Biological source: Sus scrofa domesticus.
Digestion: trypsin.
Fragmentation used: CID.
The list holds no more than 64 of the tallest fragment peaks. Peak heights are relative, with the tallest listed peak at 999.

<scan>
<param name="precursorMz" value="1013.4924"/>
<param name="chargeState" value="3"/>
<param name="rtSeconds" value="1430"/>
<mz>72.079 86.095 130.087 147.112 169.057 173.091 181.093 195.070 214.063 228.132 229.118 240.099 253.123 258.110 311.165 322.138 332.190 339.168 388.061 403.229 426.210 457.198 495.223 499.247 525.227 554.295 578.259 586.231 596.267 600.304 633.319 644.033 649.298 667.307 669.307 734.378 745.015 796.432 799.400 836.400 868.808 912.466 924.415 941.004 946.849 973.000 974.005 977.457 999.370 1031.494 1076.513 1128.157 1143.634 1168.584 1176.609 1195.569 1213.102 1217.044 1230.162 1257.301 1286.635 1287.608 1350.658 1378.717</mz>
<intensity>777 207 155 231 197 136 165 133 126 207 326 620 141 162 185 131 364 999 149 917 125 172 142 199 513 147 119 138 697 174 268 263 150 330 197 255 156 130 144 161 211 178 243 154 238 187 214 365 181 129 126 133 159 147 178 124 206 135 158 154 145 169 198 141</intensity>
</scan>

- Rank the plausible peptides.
  [-17.0265]-QQVEGAAQEAVTAAGAAAQQVVDQTTEAGQK - 99%

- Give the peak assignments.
  72.079: immonium V, 130.087: y1-NH3, 147.112: y1, 173.091: int TA, 229.118: int VE, 240.099: b2, 258.110: int QE, 322.138: b3-NH3, 332.190: y3, 339.168: b3, 403.229: y4, 525.227: b5, 578.259: b6-H2O, 596.267: b6, 633.319: y6, 649.298: b7-H2O, 667.307: b7, 734.378: y7, 924.415: b9, 973.000: y20²⁺, 977.457: y9, 1076.513: y10, 1195.569: b12, 1213.102: y25-H2O²⁺, 1286.635: y12-NH3, 1350.658: y28²⁺

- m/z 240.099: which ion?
  The signal at m/z 240.099 is annotated b2: the first 2 residues (QQ), charge 1+.